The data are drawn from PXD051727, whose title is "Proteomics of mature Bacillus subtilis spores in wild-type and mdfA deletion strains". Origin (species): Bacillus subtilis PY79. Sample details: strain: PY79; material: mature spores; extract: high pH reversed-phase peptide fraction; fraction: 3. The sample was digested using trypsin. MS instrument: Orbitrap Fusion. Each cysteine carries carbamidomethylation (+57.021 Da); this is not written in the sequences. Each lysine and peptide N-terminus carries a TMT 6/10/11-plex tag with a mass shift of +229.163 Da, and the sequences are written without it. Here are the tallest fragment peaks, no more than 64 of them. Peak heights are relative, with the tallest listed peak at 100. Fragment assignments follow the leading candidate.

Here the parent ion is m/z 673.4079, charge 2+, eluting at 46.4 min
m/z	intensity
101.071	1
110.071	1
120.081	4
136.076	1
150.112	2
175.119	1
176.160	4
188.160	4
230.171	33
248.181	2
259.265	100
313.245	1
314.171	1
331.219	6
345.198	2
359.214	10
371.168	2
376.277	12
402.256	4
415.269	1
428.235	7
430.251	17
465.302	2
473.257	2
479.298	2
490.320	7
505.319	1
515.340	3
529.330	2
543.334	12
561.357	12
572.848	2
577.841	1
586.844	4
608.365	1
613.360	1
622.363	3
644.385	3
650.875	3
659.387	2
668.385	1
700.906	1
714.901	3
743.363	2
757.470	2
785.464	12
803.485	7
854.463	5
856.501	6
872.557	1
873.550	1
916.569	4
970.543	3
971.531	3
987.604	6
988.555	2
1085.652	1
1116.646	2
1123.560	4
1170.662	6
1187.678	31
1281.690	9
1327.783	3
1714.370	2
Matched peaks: 376.277 y1+ +K, 490.320 y2+ +N, 561.357 y3+ +A, 803.485 y5+ +EI, 916.569 y6+ +I, 987.604 y7+ +A, 359.214 b1+ +E, 430.251 b2+ +A, 543.334 b3+ +I, 785.464 b5+ +EI, 856.501 b6+ +A, 970.543 b7+ +N, 331.219 a1+, 402.256 a2+, 515.340 a3+, 757.470 a5+, 314.171 int. AIE, 230.171 intact tag
Candidate sequences:
1. EAIEIANK: 99%
Chemical formula: C54[13C]8H106N12[15N]2O18
Bonds covered: 6 of 7
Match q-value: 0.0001
Protein: Malonate-semialdehyde dehydrogenase (iolA, P42412)
Organism: Bacillus subtilis